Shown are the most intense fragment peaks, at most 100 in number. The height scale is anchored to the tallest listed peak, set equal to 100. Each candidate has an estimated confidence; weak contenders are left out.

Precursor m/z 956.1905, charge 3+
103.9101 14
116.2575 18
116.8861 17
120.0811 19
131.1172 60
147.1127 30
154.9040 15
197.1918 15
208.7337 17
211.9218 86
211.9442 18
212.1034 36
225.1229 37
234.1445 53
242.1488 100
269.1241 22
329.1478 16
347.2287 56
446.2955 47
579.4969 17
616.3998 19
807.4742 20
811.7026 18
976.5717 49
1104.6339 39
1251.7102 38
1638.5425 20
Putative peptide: IQQTANLHQVTGPNLFQAVW[Trp->Kynurenin]GIVLSK
Estimated probability: 0.40
Observed mass: 2865.550 Da
Annotation:
147.1127	y1
234.1445	y2
347.2287	y3
446.2955	y4
616.3998	y6
976.5717	y9
1104.6339	y10
1251.7102	y11
242.1488	b2
225.1229	b2-NH3
212.1034	internal-PN
269.1241	internal-GPN
120.0811	immonium F

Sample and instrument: The sample material stems from Bacillus subtilis subsp. subtilis str. 168. Sample details: strain: 168. Proteolysis: trypsin. Instrument = Q Exactive.